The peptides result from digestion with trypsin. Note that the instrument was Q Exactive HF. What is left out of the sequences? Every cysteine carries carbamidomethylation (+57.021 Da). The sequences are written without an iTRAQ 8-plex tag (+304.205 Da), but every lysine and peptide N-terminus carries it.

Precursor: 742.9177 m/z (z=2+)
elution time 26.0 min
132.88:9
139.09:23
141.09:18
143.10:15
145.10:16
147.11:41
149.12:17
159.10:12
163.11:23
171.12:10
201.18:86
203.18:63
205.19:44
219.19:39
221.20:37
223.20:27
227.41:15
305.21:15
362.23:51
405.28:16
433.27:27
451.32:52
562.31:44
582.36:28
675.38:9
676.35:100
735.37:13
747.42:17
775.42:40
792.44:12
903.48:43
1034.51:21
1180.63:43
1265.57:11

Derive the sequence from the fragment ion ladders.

Precursor neutral mass is 1483.821 Da (m/z 742.9177, charge state 2+).

b ions in order from the N-terminus, measured from a proton (1.007):
b1 362.23: +361.22 = G with the terminal +304.21
b2 433.27: +71.04 = A
b3 562.31: +129.04 = E
b4 676.35: +114.04 = N
b5 775.42: +99.07 = V
b6 903.48: +128.06 = Q
b7 1034.51: +131.03 = M
Taking water and the last b ion from MH+ leaves 432.31 = K(+304.21)

Match = GAENVQMK, mass (calc.) = 1483.828 Da.

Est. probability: 99%
Fragment annotation:
451.32	y1
582.36	y2
362.23	b1
433.27	b2
562.31	b3
676.35	b4
775.42	b5
903.48	b6
1034.51	b7
405.28	a2
747.42	a5